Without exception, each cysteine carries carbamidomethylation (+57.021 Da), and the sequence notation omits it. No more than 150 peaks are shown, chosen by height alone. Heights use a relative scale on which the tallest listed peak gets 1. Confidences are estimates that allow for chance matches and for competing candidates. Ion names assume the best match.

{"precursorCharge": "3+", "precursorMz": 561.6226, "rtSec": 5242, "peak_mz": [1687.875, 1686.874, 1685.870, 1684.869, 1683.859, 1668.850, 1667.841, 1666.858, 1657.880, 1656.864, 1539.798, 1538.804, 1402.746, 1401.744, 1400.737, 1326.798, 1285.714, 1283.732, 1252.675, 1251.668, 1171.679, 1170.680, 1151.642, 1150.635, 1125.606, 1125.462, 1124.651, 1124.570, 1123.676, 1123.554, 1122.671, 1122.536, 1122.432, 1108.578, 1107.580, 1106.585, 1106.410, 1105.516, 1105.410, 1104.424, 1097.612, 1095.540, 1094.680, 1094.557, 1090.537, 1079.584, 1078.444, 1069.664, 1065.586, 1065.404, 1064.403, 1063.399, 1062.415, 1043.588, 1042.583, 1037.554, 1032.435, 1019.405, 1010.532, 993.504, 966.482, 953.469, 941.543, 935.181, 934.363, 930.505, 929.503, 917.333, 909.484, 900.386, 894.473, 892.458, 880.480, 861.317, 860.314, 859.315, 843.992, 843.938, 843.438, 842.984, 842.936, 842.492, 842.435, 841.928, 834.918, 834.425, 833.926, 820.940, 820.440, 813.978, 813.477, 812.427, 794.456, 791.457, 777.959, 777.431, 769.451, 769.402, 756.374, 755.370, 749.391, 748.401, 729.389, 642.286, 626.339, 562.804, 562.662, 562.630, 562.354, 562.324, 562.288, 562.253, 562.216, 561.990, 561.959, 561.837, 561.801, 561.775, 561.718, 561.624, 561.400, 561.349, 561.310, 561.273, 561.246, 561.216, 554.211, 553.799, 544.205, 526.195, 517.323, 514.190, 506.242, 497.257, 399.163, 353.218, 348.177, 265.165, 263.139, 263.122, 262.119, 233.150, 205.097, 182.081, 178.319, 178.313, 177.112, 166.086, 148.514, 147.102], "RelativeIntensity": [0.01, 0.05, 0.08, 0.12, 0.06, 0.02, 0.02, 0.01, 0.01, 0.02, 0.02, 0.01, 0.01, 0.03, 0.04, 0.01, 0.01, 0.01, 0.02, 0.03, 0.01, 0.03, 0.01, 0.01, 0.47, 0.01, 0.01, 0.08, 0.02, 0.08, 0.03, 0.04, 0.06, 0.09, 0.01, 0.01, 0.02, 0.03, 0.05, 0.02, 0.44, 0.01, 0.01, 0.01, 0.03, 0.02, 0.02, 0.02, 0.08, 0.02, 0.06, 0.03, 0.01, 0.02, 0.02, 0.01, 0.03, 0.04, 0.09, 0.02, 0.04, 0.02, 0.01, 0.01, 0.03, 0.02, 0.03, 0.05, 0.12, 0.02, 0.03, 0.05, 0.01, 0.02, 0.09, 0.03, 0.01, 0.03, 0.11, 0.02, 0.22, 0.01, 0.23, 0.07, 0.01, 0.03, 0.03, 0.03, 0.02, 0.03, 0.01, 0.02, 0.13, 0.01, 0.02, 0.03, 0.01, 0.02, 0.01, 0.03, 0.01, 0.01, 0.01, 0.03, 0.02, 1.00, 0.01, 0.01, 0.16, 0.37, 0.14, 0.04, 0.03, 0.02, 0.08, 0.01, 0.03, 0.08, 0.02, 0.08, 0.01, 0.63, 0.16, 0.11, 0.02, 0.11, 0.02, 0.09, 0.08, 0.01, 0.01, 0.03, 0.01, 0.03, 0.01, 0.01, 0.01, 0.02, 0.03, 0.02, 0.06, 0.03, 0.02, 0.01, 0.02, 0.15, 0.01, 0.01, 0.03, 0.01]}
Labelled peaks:
205.097 y(1)
399.163 c(3)
506.242 y(4)
514.190 c(4)
561.624 precursor+++
626.339 c(11)++
642.286 c(5)
748.401 c(13)++
755.370 c(6)
756.374 c(6) 13C
769.402 z(13)++
841.928 precursor++
929.503 z(8)
930.505 z(8)+H
953.469 c(8)
1042.583 z(9)
1043.588 z(9)+H
1170.680 z(10)
1171.679 z(10) 13C
1251.668 c(11)
1252.675 c(11) 13C
1285.714 z(11)
1400.737 z(12)
1401.744 z(12)+H
1402.746 z(12)+H 13C
1538.804 z(13)+H
1539.798 z(13)+H 13C
First choice: EHDDKLTPKIGFPW (fairly high, 90%)
Modified residues: none; Cleavages seen: 10 of 13; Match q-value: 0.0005; Taxon: Homo sapiens

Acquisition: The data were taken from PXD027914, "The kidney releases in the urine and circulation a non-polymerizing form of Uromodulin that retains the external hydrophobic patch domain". The sample material stems from Homo sapiens. Sample details: method: Orbitrap Fusion Lumos, chymotrypsin digest, EThcD. The proteins had been digested by chymotrypsin. The data were collected using EThcD fragmentation.